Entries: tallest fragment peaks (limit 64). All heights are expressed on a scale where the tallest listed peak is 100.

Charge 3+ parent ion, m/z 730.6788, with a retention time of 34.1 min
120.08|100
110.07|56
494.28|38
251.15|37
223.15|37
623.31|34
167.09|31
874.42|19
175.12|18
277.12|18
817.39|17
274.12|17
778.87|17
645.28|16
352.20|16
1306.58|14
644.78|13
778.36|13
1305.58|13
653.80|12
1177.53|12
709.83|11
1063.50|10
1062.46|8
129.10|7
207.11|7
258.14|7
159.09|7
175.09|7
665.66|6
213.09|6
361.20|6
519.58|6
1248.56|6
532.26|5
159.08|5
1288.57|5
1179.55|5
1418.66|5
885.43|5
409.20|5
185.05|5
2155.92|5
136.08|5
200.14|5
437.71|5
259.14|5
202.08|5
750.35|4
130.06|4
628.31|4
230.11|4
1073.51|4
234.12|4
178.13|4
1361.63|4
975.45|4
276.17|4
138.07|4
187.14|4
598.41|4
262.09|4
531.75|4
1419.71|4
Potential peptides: {"GSFETIHIQDSTGH[Carbamidomethyl]EFATR": 0.90}
Mods: carbamidomethylation on H14; Molecular formula: C94H140N28O33; Calculated monoisotopic mass: 2189.0138 Da; Intensity explained: 68%; Bonds covered: 11 of 18
Peak identities: imm(H) at 110.07, imm(F) at 120.08, internal TG at 159.08, y1 at 175.12, internal IH-28 at 223.15, internal IH at 251.15, y2-17 at 259.14, b3-18 at 274.12, y2 at 276.17, internal FE at 277.12, internal TIH at 352.20, y6^2 at 409.20, y7^2 at 437.71, y4 at 494.28, y9^2 at 531.75, y5 at 623.31, y11-17^2 at 644.78, y12^2 at 709.83, y13^2 at 778.36, y13^2+i at 778.87, y6 at 817.39, y7 at 874.42, y10 at 1177.53, y11 at 1305.58, y11+i at 1306.58, y12 at 1418.66

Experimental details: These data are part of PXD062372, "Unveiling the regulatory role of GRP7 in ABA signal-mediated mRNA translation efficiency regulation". Derived from Arabidopsis thaliana. The study examines how abscisic acid signalling regulates mRNA translation efficiency in Arabidopsis through the RNA-binding proteins GRP7 and GRP8. In this proteomics part, FLAG-tagged ribosomal protein eL18 was immunoprecipitated from transgenic seedlings to identify ribosome-associated proteins, with wild-type Col-0 seedlings as the negative control. The proteins had been digested by trypsin. Fragmentation mode: HCD.